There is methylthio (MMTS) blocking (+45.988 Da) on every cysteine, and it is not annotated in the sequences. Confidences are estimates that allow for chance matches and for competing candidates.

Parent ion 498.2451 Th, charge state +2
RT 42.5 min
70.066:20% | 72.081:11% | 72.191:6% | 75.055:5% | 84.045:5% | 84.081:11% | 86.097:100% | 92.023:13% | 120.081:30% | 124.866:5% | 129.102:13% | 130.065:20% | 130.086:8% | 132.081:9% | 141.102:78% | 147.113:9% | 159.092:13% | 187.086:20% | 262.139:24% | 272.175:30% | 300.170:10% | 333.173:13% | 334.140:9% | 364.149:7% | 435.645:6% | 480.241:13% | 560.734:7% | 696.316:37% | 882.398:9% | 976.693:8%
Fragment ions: 147.113 is y1 | 262.139 is y2 | 333.173 is y3 | 480.241 is y4 | 696.316 is y6 | 882.398 is y7 | 300.170 is b2 | 129.102 is y1-18 | 130.086 is y1-17 | 272.175 is a2 | 334.140 is internal-DFA | 364.149 is internal-TDF | 84.081 is imm. K-17 | 86.097 is imm. L/I | 120.081 is imm. F | 159.092 is imm. W
Matches: {"LWTDFADK": "99%"}
Elemental formula: C47H66N10O14
Matched intensity: 61%
Bond coverage: 6 of 7
Organism: Diaphorina citri
Order not shown by the fragments: T3-D4

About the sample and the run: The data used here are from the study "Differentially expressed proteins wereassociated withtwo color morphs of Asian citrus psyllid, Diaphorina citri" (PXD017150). In terms of species, the sample is from Diaphorina citri. The peptides result from digestion with trypsin. Acquisition instrument: Q Exactive.